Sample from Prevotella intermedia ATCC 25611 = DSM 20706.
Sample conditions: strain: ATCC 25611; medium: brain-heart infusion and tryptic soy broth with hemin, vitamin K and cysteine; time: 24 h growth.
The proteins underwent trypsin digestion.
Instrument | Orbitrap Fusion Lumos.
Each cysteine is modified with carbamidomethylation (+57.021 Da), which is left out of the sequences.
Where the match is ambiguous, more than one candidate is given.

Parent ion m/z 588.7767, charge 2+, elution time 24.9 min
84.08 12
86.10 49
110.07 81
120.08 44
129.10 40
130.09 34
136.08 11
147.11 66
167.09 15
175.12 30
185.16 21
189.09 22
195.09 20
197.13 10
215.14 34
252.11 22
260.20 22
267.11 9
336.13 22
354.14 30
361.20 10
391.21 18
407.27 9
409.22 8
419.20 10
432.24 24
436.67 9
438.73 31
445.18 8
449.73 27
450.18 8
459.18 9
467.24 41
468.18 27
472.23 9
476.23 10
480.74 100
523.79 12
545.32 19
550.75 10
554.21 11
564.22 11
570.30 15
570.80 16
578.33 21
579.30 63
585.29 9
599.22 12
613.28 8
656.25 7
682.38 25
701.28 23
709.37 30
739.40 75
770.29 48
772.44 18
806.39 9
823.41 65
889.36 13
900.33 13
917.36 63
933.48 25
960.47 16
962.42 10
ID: SEHNMGNFIK 0.99
Calculated monoisotopic mass: 1175.5393 Da | Error: -0.4 ppm | Matched intensity: 57% | Bonds covered: 8 of 9 | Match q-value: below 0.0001 | Measured neutral mass: 1175.539 Da
Assigned peaks: 147.11 = y1; 260.20 = y2; 407.27 = y3; 578.33 = y5; 709.37 = y6; 823.41 = y7; 960.47 = y8; 480.74 = y8^2+; 354.14 = b3; 468.18 = b4; 599.22 = b5; 656.25 = b6; 770.29 = b7; 917.36 = b8; 459.18 = b8^2+; 129.10 = y1-18; 130.09 = y1-17; 806.39 = y7-17; 472.23 = y8-17^2+; 336.13 = b3-18; 900.33 = b8-17; 189.09 = a2; 889.36 = a8; 252.11 = internal HN; 267.11 = internal EH; 450.18 = internal MGNF; 84.08 = imm K-17; 86.10 = imm L/I; 110.07 = imm H; 120.08 = imm F
Probable second peptide in the scan: EIGHGHLAWR [z=2] - 175.12 = y1; 361.20 = y2; 432.24 = y3; 545.32 = y4; 682.38 = y5; 739.40 = y6; 933.48 = y8